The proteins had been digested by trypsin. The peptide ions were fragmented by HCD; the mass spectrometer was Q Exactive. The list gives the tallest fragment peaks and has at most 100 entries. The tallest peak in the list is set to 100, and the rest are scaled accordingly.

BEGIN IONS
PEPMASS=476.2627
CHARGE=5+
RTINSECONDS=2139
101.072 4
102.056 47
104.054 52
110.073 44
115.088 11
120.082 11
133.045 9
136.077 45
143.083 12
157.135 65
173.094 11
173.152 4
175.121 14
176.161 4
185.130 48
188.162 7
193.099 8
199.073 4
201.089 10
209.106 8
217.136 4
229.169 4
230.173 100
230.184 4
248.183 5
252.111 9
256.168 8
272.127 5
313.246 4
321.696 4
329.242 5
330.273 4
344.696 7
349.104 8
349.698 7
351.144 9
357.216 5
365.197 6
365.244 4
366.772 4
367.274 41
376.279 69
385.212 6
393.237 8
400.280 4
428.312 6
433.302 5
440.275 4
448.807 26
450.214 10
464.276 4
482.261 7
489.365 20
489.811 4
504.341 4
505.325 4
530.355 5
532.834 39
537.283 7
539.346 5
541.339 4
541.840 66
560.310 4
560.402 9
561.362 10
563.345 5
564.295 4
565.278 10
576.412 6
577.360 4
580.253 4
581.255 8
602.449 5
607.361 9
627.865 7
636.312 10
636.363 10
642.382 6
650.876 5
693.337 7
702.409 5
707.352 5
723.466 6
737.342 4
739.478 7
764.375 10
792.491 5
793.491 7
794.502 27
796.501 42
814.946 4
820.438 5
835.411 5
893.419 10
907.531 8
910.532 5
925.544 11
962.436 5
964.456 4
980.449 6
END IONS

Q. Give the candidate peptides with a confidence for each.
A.
1. LAAELNHAQESMEGYK[+229.1629]K[+229.1629]	0.99

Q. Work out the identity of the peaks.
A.
376.279: y(1)
367.274: y(2)^2
448.807: y(3)^2
541.840: y(5)^2
607.361: y(6)^2
650.876: y(7)^2
814.946: y(10)^2
185.130: b(2)
256.168: b(3)
385.212: b(4)
820.438: b(8)
532.834: y(5)-H2O^2
157.135: a(2)
357.216: a(4)
115.088: internal AA-CO
143.083: internal AA
173.094: internal AE-CO
201.089: internal AE
209.106: internal HA
252.111: internal NH
272.127: internal AAE
365.197: internal LNH
101.072: imm(Q)
102.056: imm(E)
104.054: imm(M)
110.073: imm(H)
136.077: imm(Y)
230.173: intact tag

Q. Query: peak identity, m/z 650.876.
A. At m/z 650.876 the ion is y(7)^2, which denotes the last 7 residues (SMEGYKK), charge 2+.

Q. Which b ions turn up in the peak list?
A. b2, b3, b4 and b8.

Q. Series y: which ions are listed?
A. y1, y2, y3, y5, y6, y7 and y10.